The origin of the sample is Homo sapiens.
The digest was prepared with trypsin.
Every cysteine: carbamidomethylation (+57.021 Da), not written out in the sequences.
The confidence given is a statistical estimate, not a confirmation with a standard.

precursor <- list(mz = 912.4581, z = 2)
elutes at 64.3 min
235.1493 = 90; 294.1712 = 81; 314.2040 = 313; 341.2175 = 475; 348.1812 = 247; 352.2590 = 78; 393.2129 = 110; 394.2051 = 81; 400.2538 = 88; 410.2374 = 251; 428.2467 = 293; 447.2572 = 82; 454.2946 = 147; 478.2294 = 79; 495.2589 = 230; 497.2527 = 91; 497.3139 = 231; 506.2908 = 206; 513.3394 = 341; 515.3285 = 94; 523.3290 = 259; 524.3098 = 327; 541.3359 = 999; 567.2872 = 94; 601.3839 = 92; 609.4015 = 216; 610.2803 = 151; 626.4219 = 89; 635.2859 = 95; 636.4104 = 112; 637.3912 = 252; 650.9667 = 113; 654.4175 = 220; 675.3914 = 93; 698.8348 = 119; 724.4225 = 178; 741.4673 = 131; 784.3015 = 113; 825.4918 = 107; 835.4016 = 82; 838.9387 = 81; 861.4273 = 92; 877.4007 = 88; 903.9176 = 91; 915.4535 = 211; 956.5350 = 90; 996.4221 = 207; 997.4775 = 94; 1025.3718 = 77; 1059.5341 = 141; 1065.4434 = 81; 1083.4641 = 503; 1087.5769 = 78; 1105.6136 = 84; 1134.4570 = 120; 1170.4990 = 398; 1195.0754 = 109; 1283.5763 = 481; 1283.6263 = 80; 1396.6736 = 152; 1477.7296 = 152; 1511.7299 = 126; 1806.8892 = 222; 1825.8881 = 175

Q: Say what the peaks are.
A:
348.1812  y3
495.2589  y4
610.2803  y5
996.4221  y8
1083.4641  y9
1170.4990  y10
1283.5763  y11
1396.6736  y12
698.8348  y12^2
314.2040  b3
428.2467  b4
541.3359  b5
654.4175  b6
956.5350  b9
478.2294  y4-NH3
1065.4434  y9-H2O
410.2374  b4-H2O
523.3290  b5-H2O
524.3098  b5-NH3
636.4104  b6-H2O
637.3912  b6-NH3
724.4225  b7-NH3
400.2538  a4
513.3394  a5
626.4219  a6
341.2175  internal LLN

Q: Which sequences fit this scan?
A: SLLNLLSSQEEDFNSK [99%]